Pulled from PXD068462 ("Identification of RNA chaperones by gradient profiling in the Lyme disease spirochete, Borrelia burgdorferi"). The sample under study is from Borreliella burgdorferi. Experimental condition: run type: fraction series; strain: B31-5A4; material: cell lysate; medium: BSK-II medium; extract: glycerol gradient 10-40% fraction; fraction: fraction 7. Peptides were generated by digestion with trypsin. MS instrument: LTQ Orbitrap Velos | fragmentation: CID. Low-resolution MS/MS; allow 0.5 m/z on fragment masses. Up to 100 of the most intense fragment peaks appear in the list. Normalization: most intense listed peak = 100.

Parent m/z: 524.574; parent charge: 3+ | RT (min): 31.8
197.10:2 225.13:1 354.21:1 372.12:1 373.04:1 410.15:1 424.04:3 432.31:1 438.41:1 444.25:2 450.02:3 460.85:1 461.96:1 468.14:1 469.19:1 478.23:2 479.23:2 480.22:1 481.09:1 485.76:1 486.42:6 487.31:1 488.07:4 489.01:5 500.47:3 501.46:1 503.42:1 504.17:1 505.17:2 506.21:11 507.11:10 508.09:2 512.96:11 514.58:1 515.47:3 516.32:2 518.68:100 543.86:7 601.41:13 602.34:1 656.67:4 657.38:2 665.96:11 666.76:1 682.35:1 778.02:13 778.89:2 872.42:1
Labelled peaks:
- 450.02: y7^2
- 500.47: y8^2 +T
- 543.86: y9^2 +S
- 601.41: y10^2 +D
- 665.96: y11^2 +E
- 486.42: b4
- 518.68: parent-18^3
- 487.31: b4+i
Possible peptides:
1. QIEDSTSEYDKEK, 0.99
Chemical formula: C65H102N16O29
Calculated mass: 1570.6999 Da
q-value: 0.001
From protein: Chaperonin GroEL (groEL, P0C923)
Position in protein: 350-362
Organism: Borreliella burgdorferi
Stretches of unproven order: Q1-I2, S7-K13